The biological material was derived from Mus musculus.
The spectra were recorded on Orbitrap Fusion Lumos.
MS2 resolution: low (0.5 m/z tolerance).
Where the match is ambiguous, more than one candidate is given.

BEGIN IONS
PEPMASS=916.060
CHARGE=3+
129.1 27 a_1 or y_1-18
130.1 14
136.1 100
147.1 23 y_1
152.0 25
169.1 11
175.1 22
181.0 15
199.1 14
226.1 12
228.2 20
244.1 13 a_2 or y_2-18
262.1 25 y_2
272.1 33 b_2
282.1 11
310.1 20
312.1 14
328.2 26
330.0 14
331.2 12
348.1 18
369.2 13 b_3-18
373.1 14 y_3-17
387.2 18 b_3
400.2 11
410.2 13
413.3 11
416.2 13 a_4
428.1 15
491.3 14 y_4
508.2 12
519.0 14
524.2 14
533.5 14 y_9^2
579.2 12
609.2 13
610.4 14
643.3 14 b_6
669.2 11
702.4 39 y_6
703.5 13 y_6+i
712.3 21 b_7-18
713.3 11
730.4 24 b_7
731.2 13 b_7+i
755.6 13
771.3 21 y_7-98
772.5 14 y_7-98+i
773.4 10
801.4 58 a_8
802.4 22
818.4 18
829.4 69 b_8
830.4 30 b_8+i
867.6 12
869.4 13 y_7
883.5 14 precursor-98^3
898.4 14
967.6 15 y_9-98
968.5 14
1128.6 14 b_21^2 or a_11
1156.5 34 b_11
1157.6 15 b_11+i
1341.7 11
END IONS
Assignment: RDDGQASVPTEISGTS[Phospho]PVS[Phospho]PNTQDK (prob. 0.65); alternatively RDDGQASVPTEIS[Phospho]GTSPVS[Phospho]PNTQDK (prob. 0.15); alternatively RDDGQASVPTEISGT[Phospho]SPVS[Phospho]PNTQDK (prob. 0.10)
The site of the modification is ambiguous.
Protein match: Bridge-like lipid transfer protein family member 1 (Bltp1, A2AAE1)
Residues: 1272-1296
Observed mass: 2745.158 Da